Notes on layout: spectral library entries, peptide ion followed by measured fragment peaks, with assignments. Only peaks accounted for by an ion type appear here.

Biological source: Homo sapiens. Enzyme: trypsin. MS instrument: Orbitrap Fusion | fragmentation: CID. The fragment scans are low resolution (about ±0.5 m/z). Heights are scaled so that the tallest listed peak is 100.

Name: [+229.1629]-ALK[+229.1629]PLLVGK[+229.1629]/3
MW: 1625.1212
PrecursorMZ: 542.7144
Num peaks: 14
301.18 10 b1
376.25 43 y1
386.33 68 a2 or b3^2+
414.43 15 b2
433.38 62 y2
434.50 24 y2 13C
491.53 100 b5^2+
532.44 48 y3
536.93 53 parent-H2O^3+
597.53 42 b7^2+
645.49 28 y4
663.55 22 y8^2+
855.61 46 y6
856.63 17 y6 13C
Assignment confidence: almost certain

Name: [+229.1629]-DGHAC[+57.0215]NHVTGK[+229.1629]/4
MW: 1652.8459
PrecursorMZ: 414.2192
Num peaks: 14
270.20 14 b3^2+
345.22 15 b1
374.34 47 a2 or b8^3+
376.31 5 y1
402.14 24 b2
403.13 6 b2 13C
408.09 30 b9^3+
433.31 24 y2
434.25 6 y2 13C
437.42 20 y10^3+
511.37 100 b7^2+ or a3
534.33 64 y3
535.31 15 y3 13C
558.51 10 y8^2+
Assignment confidence: almost certain